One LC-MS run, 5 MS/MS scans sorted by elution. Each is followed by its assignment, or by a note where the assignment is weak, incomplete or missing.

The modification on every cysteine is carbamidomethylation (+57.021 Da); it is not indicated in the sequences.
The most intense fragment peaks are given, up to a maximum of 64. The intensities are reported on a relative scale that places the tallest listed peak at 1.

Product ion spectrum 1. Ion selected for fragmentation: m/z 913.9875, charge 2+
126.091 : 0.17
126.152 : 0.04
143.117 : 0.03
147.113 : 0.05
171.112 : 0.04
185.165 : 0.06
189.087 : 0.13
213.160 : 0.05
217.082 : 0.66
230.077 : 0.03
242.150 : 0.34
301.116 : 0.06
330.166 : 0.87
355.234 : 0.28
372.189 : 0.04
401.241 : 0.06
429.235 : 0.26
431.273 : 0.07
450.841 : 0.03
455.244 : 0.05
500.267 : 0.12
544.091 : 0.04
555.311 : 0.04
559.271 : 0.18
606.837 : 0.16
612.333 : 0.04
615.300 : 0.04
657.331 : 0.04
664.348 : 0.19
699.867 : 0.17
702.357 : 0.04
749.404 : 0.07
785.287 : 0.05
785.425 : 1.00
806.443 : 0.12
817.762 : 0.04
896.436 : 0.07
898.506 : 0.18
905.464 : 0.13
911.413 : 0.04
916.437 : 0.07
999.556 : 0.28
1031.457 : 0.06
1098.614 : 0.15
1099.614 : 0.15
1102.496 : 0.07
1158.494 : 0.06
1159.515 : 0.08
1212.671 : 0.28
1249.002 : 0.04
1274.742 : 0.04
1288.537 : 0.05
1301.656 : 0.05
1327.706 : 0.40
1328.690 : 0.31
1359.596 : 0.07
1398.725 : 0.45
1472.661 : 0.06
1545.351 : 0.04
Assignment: SELVAN(+0.98)NVTLPAGEQRK (near certain)
Backbone bonds with an ion: 11 of 16
Identified fragments: 143.12 VA-28 internal | 147.11 y1 | 171.11 VA internal | 185.17 LV-28 internal | 189.09 a2 | 213.16 LV internal | 217.08 b2 | 230.08 N(+0.98)N internal | 301.12 AN(+0.98)N internal | 330.17 b3 | 401.24 a4 | 429.24 b4 | 431.27 y3 | 500.27 b5 | 606.84 y11^2 | 615.30 b6 | 664.35 y12^2 | 699.87 y13^2 | 749.40 y14^2 | 785.43 y7 | 898.51 y8 | 905.46 precursor-17^2 | 999.56 y9 | 1098.61 y10 | 1099.61 y10 iso1 | 1212.67 y11 | 1327.71 y12 | 1398.73 y13

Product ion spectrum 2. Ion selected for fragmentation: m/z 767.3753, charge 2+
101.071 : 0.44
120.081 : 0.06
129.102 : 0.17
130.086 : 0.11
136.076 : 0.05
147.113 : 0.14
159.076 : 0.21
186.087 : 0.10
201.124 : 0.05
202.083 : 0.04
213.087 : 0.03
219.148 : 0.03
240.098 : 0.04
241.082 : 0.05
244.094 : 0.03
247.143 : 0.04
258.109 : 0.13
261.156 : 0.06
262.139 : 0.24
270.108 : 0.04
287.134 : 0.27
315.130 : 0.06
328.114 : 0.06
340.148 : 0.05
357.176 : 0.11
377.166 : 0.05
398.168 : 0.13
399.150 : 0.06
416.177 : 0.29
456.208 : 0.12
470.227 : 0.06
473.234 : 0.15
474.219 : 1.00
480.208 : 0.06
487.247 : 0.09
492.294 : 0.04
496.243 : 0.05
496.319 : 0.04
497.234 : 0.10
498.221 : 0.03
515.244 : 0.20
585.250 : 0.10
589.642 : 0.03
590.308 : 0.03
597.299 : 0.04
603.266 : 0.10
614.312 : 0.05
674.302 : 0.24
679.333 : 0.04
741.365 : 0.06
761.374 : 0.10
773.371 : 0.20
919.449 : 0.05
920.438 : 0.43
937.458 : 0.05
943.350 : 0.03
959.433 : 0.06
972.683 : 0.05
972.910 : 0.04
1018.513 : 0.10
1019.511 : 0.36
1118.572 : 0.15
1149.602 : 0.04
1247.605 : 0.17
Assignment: TGQEVVFVAEPDN(+0.98)K (near certain)
Backbone bonds with an ion: 12 of 13
Identified fragments: 101.07 imm(Q) | 120.08 imm(F) | 129.10 y1-18 | 130.09 y1-17 | 147.11 y1 | 159.08 b2 | 186.09 GQ internal | 213.09 PD internal | 219.15 VF-28 internal | 240.10 QE-18 internal | 247.14 VF internal | 258.11 QE internal | 262.14 y2 | 270.11 b3-17 | 287.13 b3 | 315.13 GQE internal | 328.11 PDN(+0.98) internal | 357.18 QEV internal | 377.17 y3 | 398.17 b4-18 | 399.15 b4-17 | 416.18 b4 | 456.21 y4-18 | 474.22 y4 | 487.25 a5 | 497.23 b5-18 | 498.22 b5-17 | 515.24 b5 | 585.25 y5-18 | 603.27 y5 | 614.31 b6 | 674.30 y6 | 679.33 y12-18^2 | 761.37 b7 | 773.37 y7 | 920.44 y8 | 1019.51 y9 | 1118.57 y10 | 1247.61 y11

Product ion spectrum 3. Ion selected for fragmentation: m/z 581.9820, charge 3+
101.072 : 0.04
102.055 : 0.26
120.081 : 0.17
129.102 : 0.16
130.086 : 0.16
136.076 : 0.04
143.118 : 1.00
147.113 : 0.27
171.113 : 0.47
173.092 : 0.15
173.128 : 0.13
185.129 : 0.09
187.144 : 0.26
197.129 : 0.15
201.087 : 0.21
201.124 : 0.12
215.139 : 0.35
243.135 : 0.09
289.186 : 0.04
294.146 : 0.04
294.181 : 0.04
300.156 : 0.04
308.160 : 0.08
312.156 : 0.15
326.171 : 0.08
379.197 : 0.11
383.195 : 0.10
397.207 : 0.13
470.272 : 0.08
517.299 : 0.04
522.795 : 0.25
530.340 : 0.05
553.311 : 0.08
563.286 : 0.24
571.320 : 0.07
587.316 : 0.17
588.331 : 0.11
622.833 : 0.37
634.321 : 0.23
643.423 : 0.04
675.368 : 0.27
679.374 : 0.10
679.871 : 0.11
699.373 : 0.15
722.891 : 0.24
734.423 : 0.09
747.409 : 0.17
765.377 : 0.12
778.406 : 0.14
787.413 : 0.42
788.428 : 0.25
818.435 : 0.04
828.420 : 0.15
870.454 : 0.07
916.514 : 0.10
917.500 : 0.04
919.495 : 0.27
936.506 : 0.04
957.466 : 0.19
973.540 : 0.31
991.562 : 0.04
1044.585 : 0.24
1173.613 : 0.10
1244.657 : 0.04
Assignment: AVESLAEAGGSEIQRVK (near certain)
Backbone bonds with an ion: 11 of 16
Identified fragments: 101.07 imm(Q) | 102.06 imm(E) | 129.10 y1-18 | 130.09 y1-17 | 143.12 a2 | 147.11 y1 | 171.11 b2 | 173.09 AE-28 internal | 173.13 SL-28 internal | 185.13 LA internal | 201.09 AE internal | 201.12 SL internal | 215.14 EI-28 internal | 243.14 EI internal | 300.16 b3 | 522.80 y10^2 | 530.34 y4 | 587.32 y11^2 | 622.83 y12^2 | 643.42 y5 | 679.37 y13^2 | 679.87 y13^2 iso1 | 722.89 y14^2 | 778.41 y15-18^2 | 787.41 y15^2 | 828.42 b9 | 916.51 y8 | 973.54 y9 | 1044.59 y10 | 1173.61 y11 | 1244.66 y12

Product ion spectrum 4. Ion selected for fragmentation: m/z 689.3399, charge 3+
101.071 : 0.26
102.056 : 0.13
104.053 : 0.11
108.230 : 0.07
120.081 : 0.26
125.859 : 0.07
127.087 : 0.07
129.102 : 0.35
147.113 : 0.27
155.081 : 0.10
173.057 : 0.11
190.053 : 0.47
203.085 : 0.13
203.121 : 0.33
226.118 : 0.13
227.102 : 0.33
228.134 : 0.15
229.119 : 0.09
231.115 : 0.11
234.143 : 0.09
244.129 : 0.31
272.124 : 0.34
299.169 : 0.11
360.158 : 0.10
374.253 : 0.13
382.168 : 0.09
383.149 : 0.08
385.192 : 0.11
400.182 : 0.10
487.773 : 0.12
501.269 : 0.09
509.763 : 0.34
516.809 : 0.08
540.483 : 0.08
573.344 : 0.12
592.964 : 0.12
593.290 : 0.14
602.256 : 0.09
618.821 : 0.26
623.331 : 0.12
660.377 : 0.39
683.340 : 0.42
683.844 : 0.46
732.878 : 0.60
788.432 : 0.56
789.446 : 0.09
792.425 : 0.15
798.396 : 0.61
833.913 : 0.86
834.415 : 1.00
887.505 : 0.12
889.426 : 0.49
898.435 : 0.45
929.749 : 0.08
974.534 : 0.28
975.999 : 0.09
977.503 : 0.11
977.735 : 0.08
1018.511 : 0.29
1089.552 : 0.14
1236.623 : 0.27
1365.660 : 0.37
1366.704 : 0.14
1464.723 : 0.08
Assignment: N(+0.98)GVQAMVEFDSVQSAQRAK (near certain)
Backbone bonds with an ion: 16 of 18
Identified fragments: 101.07 imm(Q) | 102.06 imm(E) | 104.05 imm(M) | 120.08 imm(F) | 129.10 y1-18 | 147.11 y1 | 173.06 b2 | 203.09 AM internal | 203.12 MV-28 internal | 228.13 VQ internal | 229.12 VE internal | 231.12 MV internal | 244.13 a3 | 272.12 b3 | 299.17 VQA internal | 360.16 MVE internal | 374.25 y3 | 382.17 b4-18 | 383.15 b4-17 | 400.18 b4 | 487.77 y9^2 | 573.34 y5 | 602.26 b6 | 618.82 y11^2 | 660.38 y6 | 683.34 y12^2 | 683.84 y12^2 iso1 | 732.88 y13^2 | 788.43 y7 | 798.40 y14^2 | 833.91 y15^2 | 834.42 y15^2 iso1 | 887.51 y8 | 889.43 y16-17^2 | 974.53 y9 | 976.00 y18^2 | 1089.55 y10 | 1236.62 y11 | 1365.66 y12 | 1464.72 y13

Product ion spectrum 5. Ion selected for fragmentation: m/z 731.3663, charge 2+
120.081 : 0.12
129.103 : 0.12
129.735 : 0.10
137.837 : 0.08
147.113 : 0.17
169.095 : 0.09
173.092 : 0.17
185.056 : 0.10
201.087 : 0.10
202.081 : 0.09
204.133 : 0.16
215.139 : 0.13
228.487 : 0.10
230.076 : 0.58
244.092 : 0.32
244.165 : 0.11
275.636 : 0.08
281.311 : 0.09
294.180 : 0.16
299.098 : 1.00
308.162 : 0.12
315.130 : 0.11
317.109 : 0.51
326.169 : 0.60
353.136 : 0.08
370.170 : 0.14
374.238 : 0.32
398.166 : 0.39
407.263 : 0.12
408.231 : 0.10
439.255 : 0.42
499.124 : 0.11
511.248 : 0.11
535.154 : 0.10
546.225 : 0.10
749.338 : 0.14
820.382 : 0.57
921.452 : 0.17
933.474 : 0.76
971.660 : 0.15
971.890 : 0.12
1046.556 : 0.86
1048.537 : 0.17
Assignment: N(+0.98)NSVILADEMGLGK (toss-up); alternatively NN(+0.98)SVILADEMGLGK (toss-up)
These differ only in where the modification sits.
Identified fragments (first sequence): 129.10 y1-18 | 147.11 y1 | 202.08 a2 | 204.13 y2 | 230.08 b2 | 299.10 b3-18 | 317.11 b3 | 374.24 y4 | 398.17 b4-18 | 511.25 b5-18 | 749.34 y7 | 820.38 y8 | 933.47 y9 | 1046.56 y10

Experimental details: The biological source of the sample is Homo sapiens. The sample: method: Q Exactive, LC-MS/MS. Digestion was done with trypsin. Fragmentation by HCD.